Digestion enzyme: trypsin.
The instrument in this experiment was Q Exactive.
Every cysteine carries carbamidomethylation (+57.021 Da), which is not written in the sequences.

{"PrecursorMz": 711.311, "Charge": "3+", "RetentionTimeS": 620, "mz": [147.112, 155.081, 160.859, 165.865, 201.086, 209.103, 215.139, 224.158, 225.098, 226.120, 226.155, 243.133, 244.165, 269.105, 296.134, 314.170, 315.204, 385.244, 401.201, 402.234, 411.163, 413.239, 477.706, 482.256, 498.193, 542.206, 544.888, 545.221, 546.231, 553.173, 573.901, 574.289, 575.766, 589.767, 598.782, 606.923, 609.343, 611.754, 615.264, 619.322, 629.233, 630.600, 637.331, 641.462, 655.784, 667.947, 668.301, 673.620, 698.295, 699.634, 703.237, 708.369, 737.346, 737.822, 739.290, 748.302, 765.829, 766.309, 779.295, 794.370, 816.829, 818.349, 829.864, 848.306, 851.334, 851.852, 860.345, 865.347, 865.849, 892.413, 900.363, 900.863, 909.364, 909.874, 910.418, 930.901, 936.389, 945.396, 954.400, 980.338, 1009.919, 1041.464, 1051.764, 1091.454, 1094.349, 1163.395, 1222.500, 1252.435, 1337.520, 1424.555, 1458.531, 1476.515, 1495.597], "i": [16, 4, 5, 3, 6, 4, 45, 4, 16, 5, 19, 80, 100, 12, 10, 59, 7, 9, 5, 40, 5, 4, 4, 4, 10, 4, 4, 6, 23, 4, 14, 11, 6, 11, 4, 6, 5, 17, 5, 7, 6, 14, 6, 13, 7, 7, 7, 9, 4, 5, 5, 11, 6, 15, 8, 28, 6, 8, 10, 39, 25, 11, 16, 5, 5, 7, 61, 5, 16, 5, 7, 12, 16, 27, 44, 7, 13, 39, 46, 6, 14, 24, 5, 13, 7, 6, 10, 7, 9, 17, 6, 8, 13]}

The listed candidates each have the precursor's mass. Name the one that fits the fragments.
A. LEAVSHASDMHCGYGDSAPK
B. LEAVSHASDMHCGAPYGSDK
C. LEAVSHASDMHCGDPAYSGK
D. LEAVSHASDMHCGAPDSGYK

Option A, LEAVSHASDMHCGYGDSAPK. b and y ion matches: 33 for A, 27 for B, 27 for C and 27 for D.

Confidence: 99%
Ion assignments:
y1	147.11
internal-EA	201.09
internal-HA	209.10
a2	215.14
internal-SH	225.10
y2-H2O	226.16
b2	243.13
y2	244.17
internal-MH	269.11
internal-SHA	296.13
b3	314.17
y3	315.20
a4	385.24
y4	402.23
internal-HASD	411.16
b4	413.24
y9++	477.71
b5-H2O	482.26
y10++	546.23
y6	574.29
b11++	589.77
y17+++	606.92
y11++	611.75
b6-H2O	619.32
y18+++	630.60
b6	637.33
b13++	698.30
b7	708.37
y7	737.35
y14-H2O++	739.29
y14++	748.30
y8	794.37
y15++	816.83
y16-H2O++	851.33
y16++	860.35
b16++	865.85
b9-H2O	892.41
b17-H2O++	900.36
y17-H2O++	900.86
b17++	909.36
y17++	909.87
b9	910.42
y9-H2O	936.39
y18++	945.40
y9	954.40
y19++	1009.92
b10	1041.46
y10	1091.45
y11	1222.50
y12	1337.52
y13	1424.56
y14	1495.60